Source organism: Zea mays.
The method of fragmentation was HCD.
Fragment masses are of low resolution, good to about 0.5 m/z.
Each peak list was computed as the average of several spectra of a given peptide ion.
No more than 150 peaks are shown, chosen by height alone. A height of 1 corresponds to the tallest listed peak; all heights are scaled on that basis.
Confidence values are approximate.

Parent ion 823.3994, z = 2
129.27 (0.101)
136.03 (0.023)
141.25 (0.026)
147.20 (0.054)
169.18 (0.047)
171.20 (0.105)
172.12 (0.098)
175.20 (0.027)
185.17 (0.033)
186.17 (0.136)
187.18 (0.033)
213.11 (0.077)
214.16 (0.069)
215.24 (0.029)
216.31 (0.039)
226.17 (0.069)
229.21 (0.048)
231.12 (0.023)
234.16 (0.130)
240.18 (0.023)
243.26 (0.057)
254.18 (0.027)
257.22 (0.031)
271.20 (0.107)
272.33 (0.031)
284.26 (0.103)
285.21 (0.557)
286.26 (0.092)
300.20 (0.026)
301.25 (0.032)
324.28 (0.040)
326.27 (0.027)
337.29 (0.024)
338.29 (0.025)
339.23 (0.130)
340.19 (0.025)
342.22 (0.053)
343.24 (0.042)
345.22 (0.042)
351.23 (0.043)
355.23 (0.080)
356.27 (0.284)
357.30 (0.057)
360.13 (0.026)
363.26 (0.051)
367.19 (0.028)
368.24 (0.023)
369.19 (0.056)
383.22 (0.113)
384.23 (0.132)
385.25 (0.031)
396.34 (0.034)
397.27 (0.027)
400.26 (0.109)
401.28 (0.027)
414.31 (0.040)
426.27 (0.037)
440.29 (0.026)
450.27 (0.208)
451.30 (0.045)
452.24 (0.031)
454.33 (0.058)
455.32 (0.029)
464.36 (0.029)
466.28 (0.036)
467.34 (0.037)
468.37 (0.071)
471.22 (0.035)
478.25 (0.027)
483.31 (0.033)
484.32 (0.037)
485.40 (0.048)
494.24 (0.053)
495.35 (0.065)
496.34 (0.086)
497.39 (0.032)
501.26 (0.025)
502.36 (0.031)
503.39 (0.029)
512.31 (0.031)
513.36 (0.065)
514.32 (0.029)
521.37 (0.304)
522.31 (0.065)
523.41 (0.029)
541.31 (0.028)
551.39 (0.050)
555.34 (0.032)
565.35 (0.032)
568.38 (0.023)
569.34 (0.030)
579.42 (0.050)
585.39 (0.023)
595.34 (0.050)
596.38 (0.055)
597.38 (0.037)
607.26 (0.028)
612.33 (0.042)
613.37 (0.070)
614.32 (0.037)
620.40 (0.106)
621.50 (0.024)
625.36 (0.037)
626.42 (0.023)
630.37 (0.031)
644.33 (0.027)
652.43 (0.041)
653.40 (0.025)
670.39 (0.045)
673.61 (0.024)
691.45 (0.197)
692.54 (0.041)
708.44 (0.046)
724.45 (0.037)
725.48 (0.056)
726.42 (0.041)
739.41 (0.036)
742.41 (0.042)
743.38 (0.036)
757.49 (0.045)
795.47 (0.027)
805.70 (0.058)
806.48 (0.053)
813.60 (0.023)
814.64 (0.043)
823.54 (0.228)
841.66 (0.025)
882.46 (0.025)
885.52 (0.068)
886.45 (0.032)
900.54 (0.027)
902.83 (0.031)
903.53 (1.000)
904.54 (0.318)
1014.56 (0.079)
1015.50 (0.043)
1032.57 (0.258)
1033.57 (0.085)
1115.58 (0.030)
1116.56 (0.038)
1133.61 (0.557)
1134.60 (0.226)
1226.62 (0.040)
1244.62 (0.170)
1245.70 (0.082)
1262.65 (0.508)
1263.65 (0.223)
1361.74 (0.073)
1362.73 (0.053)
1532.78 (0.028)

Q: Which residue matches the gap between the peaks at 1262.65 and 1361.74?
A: The gap equals 99.09 and corresponds to valine (V), which has a residue mass of 99.07.

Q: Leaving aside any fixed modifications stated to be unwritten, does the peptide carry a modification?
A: No, there is none to report.

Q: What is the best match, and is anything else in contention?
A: IGNVETEPDAVASESK
Match probability: 0.99
Other possibilities: none in contention

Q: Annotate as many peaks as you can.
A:
y1+ 147.20
y2+ 234.16
y3+ 363.26
y4+ 450.27
y5+ 521.37
y6+ 620.40
y7+ 691.45
y9+ 903.53
y10+ 1032.57
y11+ 1133.61
y12+ 1262.65
y13+ 1361.74
y15+ 1532.78
b2+ 171.20
b3+ 285.21
b4+ 384.23
b5+ 513.36
y1-H2O+ 129.27
y3-H2O+ 345.22
y9-H2O+ 885.52
y10-H2O+ 1014.56
y11-H2O+ 1115.58
y11-NH3+ 1116.56
y12-H2O+ 1244.62
b4-NH3+ 367.19
b5-H2O+ 495.35
b5-NH3+ 496.34
b6-H2O+ 596.38
b7-H2O+ 725.48
a3+ 257.22
a4+ 356.27
a5+ 485.40
b4+ isotope 385.25
y4+ isotope 451.30
b5-NH3+ isotope 497.39
b5+ isotope 514.32
y5+ isotope 522.31
y6+ isotope 621.50
y7+ isotope 692.54
y9+ isotope 904.54
y10+ isotope 1033.57
y11+ isotope 1134.60
y12-H2O+ isotope 1245.70
y12+ isotope 1263.65
y13+ isotope 1362.73

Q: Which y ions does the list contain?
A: y1, y2, y3, y4, y5, y6, y7, y9, y10, y11, y12, y13 and y15.

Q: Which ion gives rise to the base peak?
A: At m/z 903.53 the ion is y9+, which denotes the last 9 residues (PDAVASESK), charge 1+.

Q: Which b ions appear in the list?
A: b2, b3, b4 and b5.